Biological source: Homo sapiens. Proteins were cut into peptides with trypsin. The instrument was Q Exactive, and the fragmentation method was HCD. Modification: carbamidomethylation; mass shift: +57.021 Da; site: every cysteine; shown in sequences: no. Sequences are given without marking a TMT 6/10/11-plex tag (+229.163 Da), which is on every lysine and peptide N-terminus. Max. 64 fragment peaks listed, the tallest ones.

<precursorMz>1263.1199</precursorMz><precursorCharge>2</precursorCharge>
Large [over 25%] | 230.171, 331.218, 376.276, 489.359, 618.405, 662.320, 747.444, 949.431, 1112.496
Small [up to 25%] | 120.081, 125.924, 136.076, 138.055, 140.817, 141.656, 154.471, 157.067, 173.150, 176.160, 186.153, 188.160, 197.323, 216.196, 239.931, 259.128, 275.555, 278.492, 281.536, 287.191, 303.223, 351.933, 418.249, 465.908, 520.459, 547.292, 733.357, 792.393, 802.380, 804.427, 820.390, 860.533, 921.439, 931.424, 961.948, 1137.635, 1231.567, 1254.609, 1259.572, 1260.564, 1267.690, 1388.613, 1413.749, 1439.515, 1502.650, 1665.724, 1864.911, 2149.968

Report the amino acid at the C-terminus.
Lysine, written K.

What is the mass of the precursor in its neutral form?
2524.225 Da, found by subtracting 1.00728 from the m/z and multiplying the difference by 2.

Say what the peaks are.
120.081: Imm-F, 136.076: Imm-Y, 230.171: tag ion, 303.223: a(1), 331.218: b(1), 376.276: y(1), 418.249: b(2), 489.359: y(2), 547.292: b(3), 618.405: y(3), 662.320: b(4), 733.357: b(5), 747.444: y(4), 792.393: a(6), 802.380: b(6)-H2O, 820.390: b(6), 860.533: y(5), 921.439: a(7), 931.424: b(7)-H2O, 949.431: b(7), 1112.496: b(8), 1137.635: y(7), 1231.567: a(9), 1254.609: parent-NH3²⁺, 1259.572: b(9), 1260.564: b(9) iso1, 1388.613: b(10), 1413.749: y(9), 1502.650: b(11), 1665.724: b(12), 2149.968: b(16)

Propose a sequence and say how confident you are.
TSEDASEYFENYIEELK
Estimated probability: 0.99
Close rivals: none in contention